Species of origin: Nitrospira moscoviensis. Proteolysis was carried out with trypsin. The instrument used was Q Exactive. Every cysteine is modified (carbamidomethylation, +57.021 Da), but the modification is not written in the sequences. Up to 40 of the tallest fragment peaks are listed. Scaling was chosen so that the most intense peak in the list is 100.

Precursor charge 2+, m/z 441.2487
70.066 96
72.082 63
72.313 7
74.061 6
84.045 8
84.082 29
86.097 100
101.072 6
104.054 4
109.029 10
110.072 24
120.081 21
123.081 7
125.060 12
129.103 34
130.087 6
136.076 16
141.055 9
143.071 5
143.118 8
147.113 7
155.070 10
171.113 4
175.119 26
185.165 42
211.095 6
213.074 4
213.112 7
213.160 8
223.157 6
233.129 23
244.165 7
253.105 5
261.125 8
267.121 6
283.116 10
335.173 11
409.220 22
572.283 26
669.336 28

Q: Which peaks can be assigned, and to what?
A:
175.119 y1
409.220 y3
572.283 y4
669.336 y5
335.173 y5++
213.160 b2
185.165 a2
233.129 internal PY-CO
261.125 internal PY
70.066 immonium P
72.082 immonium V
86.097 immonium L/I
136.076 immonium Y

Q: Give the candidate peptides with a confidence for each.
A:
* VLPYYAR (prob. 0.90)